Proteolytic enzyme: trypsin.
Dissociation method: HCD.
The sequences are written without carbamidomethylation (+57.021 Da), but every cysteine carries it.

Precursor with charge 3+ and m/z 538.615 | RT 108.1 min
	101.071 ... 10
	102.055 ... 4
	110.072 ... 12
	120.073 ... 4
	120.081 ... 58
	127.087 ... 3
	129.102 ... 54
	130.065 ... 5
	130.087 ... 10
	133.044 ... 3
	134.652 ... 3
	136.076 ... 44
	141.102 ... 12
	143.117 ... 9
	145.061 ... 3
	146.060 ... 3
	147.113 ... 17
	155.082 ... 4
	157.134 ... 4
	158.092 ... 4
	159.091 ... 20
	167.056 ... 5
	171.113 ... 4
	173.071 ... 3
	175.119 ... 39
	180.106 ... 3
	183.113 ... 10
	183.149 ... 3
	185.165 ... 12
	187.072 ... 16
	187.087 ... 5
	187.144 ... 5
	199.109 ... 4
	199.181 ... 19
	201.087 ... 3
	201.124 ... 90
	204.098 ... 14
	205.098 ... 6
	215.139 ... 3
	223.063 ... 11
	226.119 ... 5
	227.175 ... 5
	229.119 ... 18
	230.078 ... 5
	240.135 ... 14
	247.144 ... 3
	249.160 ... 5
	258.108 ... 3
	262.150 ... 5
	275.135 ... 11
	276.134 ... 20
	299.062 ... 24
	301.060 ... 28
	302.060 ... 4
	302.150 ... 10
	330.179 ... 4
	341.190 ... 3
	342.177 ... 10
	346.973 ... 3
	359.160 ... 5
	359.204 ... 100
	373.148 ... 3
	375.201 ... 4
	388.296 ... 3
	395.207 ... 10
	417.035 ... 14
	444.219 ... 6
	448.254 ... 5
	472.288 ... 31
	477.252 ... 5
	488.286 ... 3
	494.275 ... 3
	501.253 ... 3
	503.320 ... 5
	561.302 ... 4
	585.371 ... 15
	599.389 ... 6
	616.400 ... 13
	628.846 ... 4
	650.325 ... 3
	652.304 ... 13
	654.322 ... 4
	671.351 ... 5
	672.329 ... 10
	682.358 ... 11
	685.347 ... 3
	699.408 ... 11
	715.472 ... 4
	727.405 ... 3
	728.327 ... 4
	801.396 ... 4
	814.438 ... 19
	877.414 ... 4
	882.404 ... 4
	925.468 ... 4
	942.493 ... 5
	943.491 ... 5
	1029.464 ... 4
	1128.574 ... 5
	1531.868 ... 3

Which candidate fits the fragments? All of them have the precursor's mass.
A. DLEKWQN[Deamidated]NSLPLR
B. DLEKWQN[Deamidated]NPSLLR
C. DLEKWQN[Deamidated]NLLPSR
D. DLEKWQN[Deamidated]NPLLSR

C
b and y ions matched in the spectrum: 10 for A, 10 for B, 14 for C and 11 for D.

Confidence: 90%
Also possible: DLEKWQNN[Deamidated]LLPSR | 5%
Annotated peaks (best match): {"y1": 175.119, "y2": 262.150, "y3": 359.204, "y3++": 180.106, "y4": 472.288, "y5": 585.371, "y6": 699.408, "y7": 814.438, "y8": 942.493, "y9": 1128.574, "y10++": 628.846, "b2": 229.119, "b5": 672.329, "b8": 1029.464, "y1-NH3": 158.092, "y3-H2O": 341.190, "y3-NH3": 342.177, "y8-NH3": 925.468, "b5-H2O": 654.322, "a2": 201.124, "Imm-Q": 101.071, "Imm-E": 102.055, "Imm-W": 159.091, "y8 M+1": 943.491}